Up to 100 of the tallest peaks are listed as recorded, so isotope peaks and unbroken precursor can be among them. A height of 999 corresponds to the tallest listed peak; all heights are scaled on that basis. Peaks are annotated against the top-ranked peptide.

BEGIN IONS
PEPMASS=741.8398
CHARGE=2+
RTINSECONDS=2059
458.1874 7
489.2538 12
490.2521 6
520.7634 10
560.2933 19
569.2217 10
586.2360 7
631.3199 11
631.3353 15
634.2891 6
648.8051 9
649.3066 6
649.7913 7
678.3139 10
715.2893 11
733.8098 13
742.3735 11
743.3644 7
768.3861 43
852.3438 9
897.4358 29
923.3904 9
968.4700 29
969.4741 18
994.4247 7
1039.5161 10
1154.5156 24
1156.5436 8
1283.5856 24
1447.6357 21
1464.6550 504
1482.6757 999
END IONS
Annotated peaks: 489.2538: y3 | 560.2933: y4 | 631.3353: y5 | 768.3861: y6 | 897.4358: y7 | 968.4700: y8 | 1039.5161: y9 | 1154.5156: y10 | 1283.5856: y11 | 586.2360: b6 | 715.2893: b7 | 852.3438: b8 | 923.3904: b9 | 994.4247: b10 | 569.2217: b6-NH3 | 1482.6757: precursor | 969.4741: y8 iso1
Best candidate: QAEDAAEHAAWQR [0.90]
Mods: none; Theoretical neutral mass: 1481.6648 Da; Explained intensity: 67%; Backbone bonds with an ion: 9 of 12; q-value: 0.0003; Precursor neutral mass: 1481.665 Da; Stretches of unproven order: Q1-A2, W11-R13

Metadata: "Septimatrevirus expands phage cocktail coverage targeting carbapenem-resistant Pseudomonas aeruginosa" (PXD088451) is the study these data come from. Digestion enzyme: trypsin. The data come from timsTOF HT.